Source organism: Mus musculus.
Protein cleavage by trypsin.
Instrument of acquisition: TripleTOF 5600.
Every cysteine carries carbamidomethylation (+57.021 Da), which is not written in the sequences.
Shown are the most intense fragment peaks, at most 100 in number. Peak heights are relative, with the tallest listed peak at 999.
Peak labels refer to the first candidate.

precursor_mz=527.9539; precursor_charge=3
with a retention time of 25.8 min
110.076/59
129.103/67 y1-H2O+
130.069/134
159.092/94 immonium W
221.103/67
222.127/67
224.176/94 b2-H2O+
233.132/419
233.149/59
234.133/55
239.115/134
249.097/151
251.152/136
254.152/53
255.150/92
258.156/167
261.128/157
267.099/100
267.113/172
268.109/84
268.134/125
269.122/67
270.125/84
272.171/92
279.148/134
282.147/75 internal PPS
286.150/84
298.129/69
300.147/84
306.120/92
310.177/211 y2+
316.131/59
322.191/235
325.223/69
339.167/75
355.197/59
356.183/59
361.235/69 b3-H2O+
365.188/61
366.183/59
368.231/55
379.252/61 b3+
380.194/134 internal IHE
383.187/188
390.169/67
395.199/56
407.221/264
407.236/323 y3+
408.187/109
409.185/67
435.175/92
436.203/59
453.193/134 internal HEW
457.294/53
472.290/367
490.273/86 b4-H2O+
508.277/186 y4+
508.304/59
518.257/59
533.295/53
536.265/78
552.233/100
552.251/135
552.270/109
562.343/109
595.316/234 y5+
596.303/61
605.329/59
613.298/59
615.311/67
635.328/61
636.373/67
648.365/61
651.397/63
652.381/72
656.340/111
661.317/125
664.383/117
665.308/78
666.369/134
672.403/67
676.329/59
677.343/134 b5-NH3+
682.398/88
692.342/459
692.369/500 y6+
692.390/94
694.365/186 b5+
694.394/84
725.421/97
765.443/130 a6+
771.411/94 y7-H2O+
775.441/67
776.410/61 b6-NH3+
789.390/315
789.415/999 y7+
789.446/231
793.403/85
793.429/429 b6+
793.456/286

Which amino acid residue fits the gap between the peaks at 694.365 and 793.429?
The spacing of 99.064 matches valine (V), whose residue mass is 99.068.

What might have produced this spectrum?
KIHEWVPPSTPYK
Estimated confidence: 0.99

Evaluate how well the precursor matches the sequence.
The calculated value is m/z 527.9523, and the resulting error is +3.0 ppm.

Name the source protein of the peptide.
NADH dehydrogenase [ubiquinone] 1 alpha subcomplex subunit 12 (Ndufa12, Q7TMF3), residues 133 to 145.